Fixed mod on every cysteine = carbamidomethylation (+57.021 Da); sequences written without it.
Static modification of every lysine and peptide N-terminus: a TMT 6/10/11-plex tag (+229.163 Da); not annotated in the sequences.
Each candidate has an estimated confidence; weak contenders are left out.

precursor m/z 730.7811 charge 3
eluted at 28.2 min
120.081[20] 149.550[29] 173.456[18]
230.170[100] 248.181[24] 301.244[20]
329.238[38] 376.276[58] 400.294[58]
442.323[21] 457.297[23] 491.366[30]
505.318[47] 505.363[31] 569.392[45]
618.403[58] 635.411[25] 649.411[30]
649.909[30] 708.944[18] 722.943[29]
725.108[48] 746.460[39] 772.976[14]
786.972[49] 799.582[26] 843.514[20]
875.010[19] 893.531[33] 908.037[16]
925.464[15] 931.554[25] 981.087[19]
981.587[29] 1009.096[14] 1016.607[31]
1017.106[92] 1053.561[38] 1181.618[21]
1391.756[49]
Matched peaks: 120.081 = Imm-F | 230.170 = intact tag | 301.244 = a1 | 329.238 = b1 | 376.276 = y1 | 400.294 = b3^2 | 442.323 = b2 | 505.318 = y2 | 505.363 = b5^2 | 569.392 = b6^2 | 618.403 = y3 | 649.411 = b7^2 | 649.909 = b7^2 iso1 | 722.943 = b8^2 | 725.108 = p-17^3 | 746.460 = y4 | 786.972 = b9^2 | 799.582 = b3 | 843.514 = b10^2 | 875.010 = y10^2 | 893.531 = y5 | 908.037 = b11^2 | 931.554 = y11^2 | 1053.561 = y6 | 1181.618 = y7 | 1391.756 = y9
Peptide candidates:
1. VLKPIQCFQLEK (secure)
Modified residues: only the fixed ones | Elemental formula: C93[13C]12H175N20[15N]3O24S | Cleavages seen: 10 of 11 | Measured neutral mass: 2189.321 Da

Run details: The sample analysed here came from Homo sapiens. Experimental condition: material: sperm from semen; clinical group: normal. Proteolysis: trypsin. Peptides were fragmented with HCD and the spectra were recorded on Orbitrap Fusion.